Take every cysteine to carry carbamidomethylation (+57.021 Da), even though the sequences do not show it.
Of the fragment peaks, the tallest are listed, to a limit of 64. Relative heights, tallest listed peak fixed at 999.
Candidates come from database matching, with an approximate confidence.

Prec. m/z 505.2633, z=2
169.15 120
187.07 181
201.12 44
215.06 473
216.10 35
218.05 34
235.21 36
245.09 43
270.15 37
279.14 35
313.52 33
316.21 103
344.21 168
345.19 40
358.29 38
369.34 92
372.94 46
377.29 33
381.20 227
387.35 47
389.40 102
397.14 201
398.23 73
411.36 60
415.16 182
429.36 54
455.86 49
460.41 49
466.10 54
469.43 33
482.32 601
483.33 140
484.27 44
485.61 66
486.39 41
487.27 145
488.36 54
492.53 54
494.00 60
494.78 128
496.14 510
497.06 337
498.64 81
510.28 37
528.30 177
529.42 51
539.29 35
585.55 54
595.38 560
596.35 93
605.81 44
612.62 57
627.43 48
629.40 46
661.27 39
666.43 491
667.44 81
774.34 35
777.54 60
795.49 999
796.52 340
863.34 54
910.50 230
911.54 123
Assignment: VDEALTYAK 99%
Calculated monoisotopic mass: 1008.5128 Da; Precursor error: -0.7 ppm; Share of listed intensity explained: 73%; Backbone bonds with an ion: 7 of 8; Measured neutral mass: 1008.512 Da; Order taken from the database: A8-K9
Labelled peaks:
a2 187.07
y2-17 201.12
b2 215.06
y2 218.05
a3 316.21
b3 344.21
y3 381.20
y7-18^2 389.40
b4-18 397.14
b4 415.16
y8^2 455.86
y4 482.32
y4 M+1 483.33
p-18^2 496.14
b5-18 510.28
b5 528.30
b5 M+1 529.42
y5 595.38
y5 M+1 596.35
b6 629.40
y6 666.43
y6 M+1 667.44
b7-18 774.34
y7-18 777.54
y7 795.49
y7 M+1 796.52
y8 910.50
y8 M+1 911.54

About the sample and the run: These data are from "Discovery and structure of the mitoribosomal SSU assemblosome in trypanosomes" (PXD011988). The sample derives from Trypanosoma brucei brucei TREU927. Recorded for this sample: strain: TREU927; material: affinity-purified mitoribosomal small subunit assembly intermediate. The enzyme used for digestion was trypsin. MS instrument: LTQ Orbitrap Elite. Fragment tolerance: 0.5 m/z.